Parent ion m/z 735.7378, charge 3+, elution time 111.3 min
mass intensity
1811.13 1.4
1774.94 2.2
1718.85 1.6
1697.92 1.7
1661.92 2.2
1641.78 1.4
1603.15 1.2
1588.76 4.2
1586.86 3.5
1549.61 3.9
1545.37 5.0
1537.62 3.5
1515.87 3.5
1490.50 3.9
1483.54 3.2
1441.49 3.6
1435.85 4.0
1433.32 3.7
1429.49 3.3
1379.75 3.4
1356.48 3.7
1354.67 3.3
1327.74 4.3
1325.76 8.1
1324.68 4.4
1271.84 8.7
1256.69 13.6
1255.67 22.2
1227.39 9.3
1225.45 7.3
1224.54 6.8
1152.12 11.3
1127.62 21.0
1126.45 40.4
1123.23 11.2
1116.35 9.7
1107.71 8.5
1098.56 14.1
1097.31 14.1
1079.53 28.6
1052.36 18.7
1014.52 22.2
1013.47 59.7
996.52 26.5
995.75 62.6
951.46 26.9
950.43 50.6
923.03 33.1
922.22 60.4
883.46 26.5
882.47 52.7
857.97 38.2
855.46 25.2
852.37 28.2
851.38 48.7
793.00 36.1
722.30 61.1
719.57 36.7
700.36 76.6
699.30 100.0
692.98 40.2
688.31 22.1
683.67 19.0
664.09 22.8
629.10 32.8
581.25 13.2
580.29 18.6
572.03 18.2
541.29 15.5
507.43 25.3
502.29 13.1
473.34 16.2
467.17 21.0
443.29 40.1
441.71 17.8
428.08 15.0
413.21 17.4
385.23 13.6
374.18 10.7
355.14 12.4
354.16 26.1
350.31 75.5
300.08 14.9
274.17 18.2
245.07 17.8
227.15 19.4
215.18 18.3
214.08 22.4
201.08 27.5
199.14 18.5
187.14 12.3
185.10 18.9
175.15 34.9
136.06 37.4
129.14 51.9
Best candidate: TVVREAIIMLEVEGYVEVR
Match confidence: firm, 99%
Formula: C98H165N25O30S
Intensity explained: 32%
Order taken from the database: R4-I8, G14-Y15, V16-E17
Ion assignments: 722.30: y6, 1013.47: b9, 882.47: b8, 950.43: y8, 851.38: y7, 136.06: imm. Y, 175.15: y1, 1079.53: y9, 201.08: b2, 951.46: y8 iso1, 883.46: b8 iso1, 507.43: b9²⁺, 1014.52: b9 iso1, 1255.67: b11, 1052.36: y18²⁺, 274.17: y2, 441.71: b8²⁺, 300.08: b3, 385.23: b7²⁺ or y3-H2O, 1256.69: b11 iso1, 502.29: y4, 1354.67: b12, 1774.94: a16

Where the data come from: The digest was prepared with trypsin. The instrument in this experiment was Orbitrap Fusion; ions were fragmented by HCD. Low-resolution MS/MS; allow 0.5 m/z on fragment masses.